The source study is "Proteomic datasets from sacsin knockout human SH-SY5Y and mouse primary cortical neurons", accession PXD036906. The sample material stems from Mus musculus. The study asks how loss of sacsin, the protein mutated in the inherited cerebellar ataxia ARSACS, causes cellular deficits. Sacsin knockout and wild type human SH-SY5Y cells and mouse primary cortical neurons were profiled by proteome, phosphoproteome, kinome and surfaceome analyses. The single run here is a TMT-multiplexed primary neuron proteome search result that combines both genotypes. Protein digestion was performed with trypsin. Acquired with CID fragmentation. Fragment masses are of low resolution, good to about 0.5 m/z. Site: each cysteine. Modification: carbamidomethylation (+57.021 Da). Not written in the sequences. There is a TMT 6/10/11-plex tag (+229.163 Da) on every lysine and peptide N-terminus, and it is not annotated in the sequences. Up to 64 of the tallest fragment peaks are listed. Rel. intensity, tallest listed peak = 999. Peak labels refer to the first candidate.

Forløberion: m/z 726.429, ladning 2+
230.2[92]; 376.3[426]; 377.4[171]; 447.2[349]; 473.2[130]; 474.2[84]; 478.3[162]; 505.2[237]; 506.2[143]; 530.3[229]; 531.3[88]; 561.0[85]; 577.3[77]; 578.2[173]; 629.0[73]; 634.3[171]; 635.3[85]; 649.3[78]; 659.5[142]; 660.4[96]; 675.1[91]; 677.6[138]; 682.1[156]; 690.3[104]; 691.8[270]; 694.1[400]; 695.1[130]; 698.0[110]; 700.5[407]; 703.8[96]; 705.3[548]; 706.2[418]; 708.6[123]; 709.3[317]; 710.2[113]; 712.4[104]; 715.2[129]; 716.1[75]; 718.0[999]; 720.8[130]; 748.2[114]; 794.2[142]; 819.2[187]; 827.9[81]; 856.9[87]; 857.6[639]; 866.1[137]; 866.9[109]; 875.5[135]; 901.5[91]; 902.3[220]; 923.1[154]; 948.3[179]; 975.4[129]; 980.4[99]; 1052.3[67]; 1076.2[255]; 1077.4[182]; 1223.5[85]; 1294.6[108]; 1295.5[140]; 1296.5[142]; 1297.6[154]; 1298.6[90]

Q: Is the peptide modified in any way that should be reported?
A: No, none to report.

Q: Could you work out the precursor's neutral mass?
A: With 1.00728 as the proton mass, (m/z − 1.00728) × 2 = 1450.843 Da.

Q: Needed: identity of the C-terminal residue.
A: Lysine, symbol K.

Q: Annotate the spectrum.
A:
376.3: y1+
505.2: y2+
634.3: y3+
875.5: y5+
478.3: b2+
577.3: b3+
705.3: b4+
635.3: y3+ isotope

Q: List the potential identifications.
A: FTVQIEEK
Probability: 98%
Lower-ranked matches: none

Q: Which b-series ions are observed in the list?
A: b2, b3 and b4.

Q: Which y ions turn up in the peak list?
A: y1, y2, y3 and y5.